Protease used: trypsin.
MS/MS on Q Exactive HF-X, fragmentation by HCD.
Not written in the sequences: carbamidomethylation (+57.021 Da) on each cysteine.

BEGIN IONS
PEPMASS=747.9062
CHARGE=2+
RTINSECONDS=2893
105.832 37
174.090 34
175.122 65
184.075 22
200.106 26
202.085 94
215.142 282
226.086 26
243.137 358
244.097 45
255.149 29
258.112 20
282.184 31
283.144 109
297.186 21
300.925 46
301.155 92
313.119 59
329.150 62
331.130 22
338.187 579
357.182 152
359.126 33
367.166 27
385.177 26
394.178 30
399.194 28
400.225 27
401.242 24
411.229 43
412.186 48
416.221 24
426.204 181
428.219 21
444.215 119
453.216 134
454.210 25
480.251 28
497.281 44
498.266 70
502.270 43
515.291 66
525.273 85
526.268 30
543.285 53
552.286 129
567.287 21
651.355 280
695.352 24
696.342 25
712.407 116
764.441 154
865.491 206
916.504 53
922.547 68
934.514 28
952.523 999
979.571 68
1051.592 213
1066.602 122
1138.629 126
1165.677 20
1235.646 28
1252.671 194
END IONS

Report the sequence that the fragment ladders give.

Given a precursor m/z of 747.9062 and a charge of 2+, the neutral mass equals 1493.798 Da.

The y ions, taken from the C-terminus, build up from water plus a proton (19.018):
y1 175.122: +156.104 = R
y2 338.187: +163.065 = Y
y3 453.216: +115.029 = D
y4 552.286: +99.070 = V
y5 651.355: +99.069 = V
y6 764.441: +113.086 = L/I
y7 865.491: +101.050 = T
y8 952.523: +87.032 = S
y9 1051.592: +99.069 = V
y10 1138.629: +87.037 = S
y11 1252.671: +114.042 = N
Subtracting the last y ion from MH+: 242.13 = a gap, perhaps E + L/I, or K + N

b ions, from the N-terminus, starting at a proton (1.007):
b2 243.137: +242.130 = a gap, perhaps E + L/I, or K + N
b3 357.182: +114.045 = N
b4 444.215: +87.033 = S
b5 543.285: +99.070 = V

What the steps support is [242.130]NSVSTLVVDYR; they leave the rest open. L stands for leucine or isoleucine, which have the same mass.

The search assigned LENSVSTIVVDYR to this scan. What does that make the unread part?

- LE: calculated 242.127, observed 242.130
The peptide's calculated mass is 1493.773 Da.

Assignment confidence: very strong, 99%
Annotation:
175.122 y1 +R
338.187 y2 +Y
453.216 y3 +D
552.286 y4 +V
651.355 y5 +V
764.441 y6 +I
865.491 y7 +T
952.523 y8 +S
1051.592 y9 +V
1138.629 y10 +S
1252.671 y11 +N
243.137 b2 +LE
357.182 b3 +N
444.215 b4 +S
543.285 b5 +V
934.514 y8-H2O
1235.646 y11-NH3
426.204 b4-H2O
525.273 b5-H2O
215.142 a2
416.221 a4
515.291 a5
174.090 int NS-CO
184.075 int NS-H2O
202.085 int NS
226.086 int EN-H2O
244.097 int EN
283.144 int NSV-H2O
301.155 int NSV
313.119 int ENS-H2O
331.130 int ENS
401.242 int VSTI
Apparently also in the isolation window: AGAEVSGPIPLPTER/2 at m/z 747.41, with b3 200.106, b4 329.150, b5 428.219, y4 502.270, y6 712.407, y8 922.547, y9 979.571, y10 1066.602, y11 1165.677